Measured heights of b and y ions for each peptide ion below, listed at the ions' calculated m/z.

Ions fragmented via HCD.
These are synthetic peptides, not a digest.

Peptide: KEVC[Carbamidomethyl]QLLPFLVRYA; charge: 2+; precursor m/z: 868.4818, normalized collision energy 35
-----
253.118/0.02 <y2>
258.145/0.08 <b2>
357.213/0.16 <b3>
409.219/0.10 <y3>
508.288/0.07 <y4>
517.244/0.05 <b4>
621.372/0.06 <y5>
645.302/0.05 <b5>
742.426/0.04 <b12^2>
758.387/0.12 <b6>
768.440/0.04 <y6>
823.958/0.01 <b13^2>
865.493/1.00 <y7>
871.471/0.15 <b7>
978.577/0.34 <y8>
1091.661/0.19 <y9>
1115.592/0.01 <b9>
1219.720/0.13 <y10>
1379.750/0.14 <y11>
1478.819/0.06 <y12>
1607.861/0.01 <y13>
-----

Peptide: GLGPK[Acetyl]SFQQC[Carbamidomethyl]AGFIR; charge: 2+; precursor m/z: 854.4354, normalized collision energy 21
-----
175.119/0.14 <y1>
288.203/0.03 <y2>
325.187/0.03 <b4>
435.271/0.03 <y3>
492.293/0.11 <y4>
495.293/0.12 <b5>
563.330/0.08 <y5>
582.325/0.02 <b6>
723.361/0.11 <y6>
729.393/0.03 <b7>
740.872/0.58 <y12^2>
769.383/1.00 <y13^2>
825.925/0.03 <y14^2>
851.419/0.11 <y7>
857.452/0.03 <b8>
979.478/0.14 <y8>
1126.546/0.11 <y9>
1145.541/0.02 <b10>
1213.578/0.24 <y10>
1533.752/0.10 <b14>
-----

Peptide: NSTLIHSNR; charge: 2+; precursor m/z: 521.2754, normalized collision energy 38
-----
175.119/0.26 <y1>
202.082/0.25 <b2>
257.130/0.22 <y4^2>
289.162/0.05 <y2>
303.130/0.08 <b3>
313.672/0.12 <y5^2>
370.214/0.07 <y6^2>
376.194/0.36 <y3>
377.198/0.03 <b7^2>
416.214/0.05 <b4>
420.738/0.06 <y7^2>
464.254/0.04 <y8^2>
513.253/1.00 <y4>
626.337/0.69 <y5>
739.421/0.44 <y6>
840.469/0.31 <y7>
927.501/0.07 <y8>
-----

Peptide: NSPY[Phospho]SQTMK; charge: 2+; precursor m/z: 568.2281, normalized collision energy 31
-----
147.113/0.09 <y1>
202.082/0.09 <b2>
278.153/0.04 <y2>
379.201/0.03 <y3>
467.691/1.00 <y7^2>
507.260/0.01 <y4>
511.207/0.12 <y8^2>
594.292/0.07 <y5>
837.321/0.11 <y6>
934.374/0.40 <y7>
-----

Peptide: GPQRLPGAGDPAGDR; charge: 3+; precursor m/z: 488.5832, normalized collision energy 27
-----
155.081/0.06 <b2>
175.119/0.07 <y1>
220.124/0.01 <b4^2>
258.132/0.98 <y5^2>
276.666/0.04 <b5^2>
283.140/0.02 <b3>
315.646/0.06 <y6^2>
325.193/0.09 <b6^2>
347.167/0.11 <y3>
353.703/0.05 <b7^2>
389.222/0.19 <b8^2>
417.733/0.07 <b9^2>
418.204/0.17 <y4>
439.241/0.10 <b4>
456.712/0.17 <y10^2>
475.246/0.34 <b10^2>
513.254/0.01 <y11^2>
515.257/1.00 <y5>
523.773/0.02 <b11^2>
552.325/0.25 <b5>
591.305/0.08 <y12^2>
630.284/0.05 <y6>
655.334/0.15 <y13^2>
687.306/0.13 <y7>
706.399/0.05 <b7>
758.343/0.03 <y8>
777.437/0.07 <b8>
815.364/0.07 <y9>
834.458/0.05 <b9>
912.417/0.04 <y10>
949.485/0.21 <b10>
-----

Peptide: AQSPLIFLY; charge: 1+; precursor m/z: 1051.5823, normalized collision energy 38
-----
182.081/0.06 <y1>
200.103/1.00 <b2>
287.135/0.89 <b3>
295.165/0.20 <y2>
384.188/0.17 <b4>
497.272/0.34 <b5>
610.356/0.10 <b6>
757.424/0.03 <b7>
-----

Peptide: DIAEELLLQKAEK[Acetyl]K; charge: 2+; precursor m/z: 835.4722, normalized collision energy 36
-----
147.113/0.15 <y1>
229.118/1.00 <b2>
300.155/0.59 <b3>
317.218/0.56 <y2>
429.198/0.28 <b4>
443.771/0.03 <y7^2>
446.261/0.18 <y3>
500.314/0.06 <y8^2>
517.298/0.47 <y4>
556.856/0.04 <y9^2>
558.241/0.38 <b5>
621.377/0.04 <y10^2>
645.393/0.51 <y5>
671.325/0.28 <b6>
685.898/0.03 <y11^2>
721.417/0.07 <y12^2>
773.452/0.32 <y6>
777.959/0.01 <y13^2>
784.409/0.12 <b7>
886.536/0.59 <y7>
897.493/0.04 <b8>
999.620/0.46 <y8>
1112.704/0.25 <y9>
1224.683/0.05 <b11>
1241.746/0.16 <y10>
1353.726/0.03 <b12>
1370.789/0.08 <y11>
1441.826/0.08 <y12>
-----

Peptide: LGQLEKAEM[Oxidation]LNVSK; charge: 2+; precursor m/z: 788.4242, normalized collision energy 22
-----
147.113/0.14 <y1>
234.145/1.00 <y2>
299.171/0.50 <b3>
333.213/0.33 <y3>
412.255/0.15 <b4>
447.256/0.32 <y4>
541.298/0.43 <b5>
560.340/0.16 <y5>
622.321/0.45 <b11^2>
639.342/0.18 <y11^2>
669.393/0.26 <b6>
671.855/0.45 <b12^2>
703.371/0.39 <y12^2>
707.376/0.32 <y6>
715.371/0.33 <b13^2>
731.882/0.35 <y13^2>
740.430/0.33 <b7>
836.418/0.28 <y7>
869.473/0.32 <b8>
907.455/0.54 <y8>
1035.550/0.57 <y9>
1129.592/0.25 <b10>
1164.593/0.33 <y10>
1342.703/0.67 <b12>
1429.736/0.17 <b13>
-----

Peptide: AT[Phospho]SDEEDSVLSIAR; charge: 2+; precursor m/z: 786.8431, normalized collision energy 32
-----
175.119/0.20 <y1>
246.156/0.32 <y2>
253.058/0.06 <b2>
359.240/0.17 <y3>
446.272/0.71 <y4>
559.356/0.78 <y5>
658.425/0.34 <y6>
745.457/0.69 <y7>
860.484/1.00 <y8>
989.526/0.84 <y9>
1118.569/0.47 <y10>
1233.596/0.32 <y11>
1320.628/0.25 <y12>
-----

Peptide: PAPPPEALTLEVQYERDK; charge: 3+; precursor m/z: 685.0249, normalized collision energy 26
-----
169.097/0.39 <b2>
710.347/0.06 <y5>
838.405/0.06 <y6>
845.936/0.44 <y14^2>
894.462/0.72 <y15^2>
942.989/1.00 <y16^2>
978.507/0.11 <y17^2>
-----

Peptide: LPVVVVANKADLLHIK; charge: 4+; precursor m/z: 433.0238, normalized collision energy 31
-----
147.113/0.46 <y1>
211.144/0.40 <b2>
260.197/0.39 <y2>
310.213/0.18 <b3>
312.216/0.11 <y5^2>
397.256/0.46 <y3>
409.281/0.28 <b4>
469.295/0.24 <y8^2>
508.349/0.17 <b5>
510.340/0.24 <y4>
526.317/0.31 <y9^2>
539.335/0.19 <y15^3>
553.832/0.16 <b11^2>
561.835/0.83 <y10^2>
611.369/1.00 <y11^2>
623.424/0.20 <y5>
660.904/0.58 <y12^2>
710.438/0.45 <y13^2>
738.451/0.37 <y6>
759.972/0.11 <y14^2>
809.488/0.83 <y7>
937.583/0.14 <y8>
1051.626/0.11 <y9>
1122.663/0.14 <y10>
1221.731/0.06 <y11>
-----

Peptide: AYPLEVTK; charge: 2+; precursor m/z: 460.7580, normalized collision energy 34
-----
147.113/0.15 <y1>
235.108/0.13 <b2>
248.160/0.26 <y2>
343.708/0.87 <y6^2>
347.229/0.25 <y3>
425.239/0.03 <y7^2>
476.271/0.39 <y4>
589.356/0.47 <y5>
686.408/1.00 <y6>
-----

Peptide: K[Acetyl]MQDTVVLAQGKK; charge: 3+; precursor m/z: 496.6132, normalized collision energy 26
-----
147.113/0.15 <y1>
302.153/0.11 <b2>
322.708/0.28 <y6^2>
323.647/0.04 <b5^2>
332.229/0.10 <y3>
372.242/0.32 <y7^2>
373.181/0.04 <b6^2>
421.777/0.04 <y8^2>
422.715/0.16 <b7^2>
430.212/0.03 <b3>
460.288/0.17 <y4>
479.257/0.05 <b8^2>
529.814/0.10 <y10^2>
531.325/0.81 <y5>
545.239/0.12 <b4>
593.843/0.45 <y11^2>
644.409/1.00 <y6>
646.286/0.47 <b5>
659.363/0.39 <y12^2>
743.477/0.78 <y7>
745.355/0.49 <b6>
844.423/0.23 <b7>
-----